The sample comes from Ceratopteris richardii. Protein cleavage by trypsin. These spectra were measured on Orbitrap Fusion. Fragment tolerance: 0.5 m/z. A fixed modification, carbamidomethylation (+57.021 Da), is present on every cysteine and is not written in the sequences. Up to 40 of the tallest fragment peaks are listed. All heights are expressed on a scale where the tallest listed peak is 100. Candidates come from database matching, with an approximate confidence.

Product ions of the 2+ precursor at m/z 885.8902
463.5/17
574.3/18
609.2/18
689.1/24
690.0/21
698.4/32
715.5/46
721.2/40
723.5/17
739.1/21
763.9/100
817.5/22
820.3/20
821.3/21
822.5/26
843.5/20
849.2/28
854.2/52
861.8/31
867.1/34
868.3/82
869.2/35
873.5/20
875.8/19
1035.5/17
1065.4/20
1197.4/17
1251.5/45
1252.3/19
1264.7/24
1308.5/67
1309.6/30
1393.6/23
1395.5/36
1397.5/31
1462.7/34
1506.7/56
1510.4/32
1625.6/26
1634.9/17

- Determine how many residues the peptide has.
  It contains 16 residues.

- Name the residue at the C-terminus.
  K, that is, lysine.

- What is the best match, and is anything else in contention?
  MLMSGGEQM[Oxidation]TDEALNK - 99%

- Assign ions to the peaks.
  m/z 574.3: y5
m/z 698.4: y13(2+)
m/z 763.9: y14(2+)
m/z 820.3: y15(2+)
m/z 1065.4: y9
m/z 1197.4: b11
m/z 1251.5: y11
m/z 1252.3: y11 13C
m/z 1308.5: y12
m/z 1309.6: y12 13C
m/z 1395.5: y13
m/z 1397.5: b13
m/z 1510.4: b14

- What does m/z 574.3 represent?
  Ion: y5. m/z: 574.3. Corresponds to the last 5 residues (EALNK), charge 1+.

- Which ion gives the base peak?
  Identity of m/z 763.9: y14(2+) - the last 14 residues (MSGGEQMTDEALNK), charge 2+.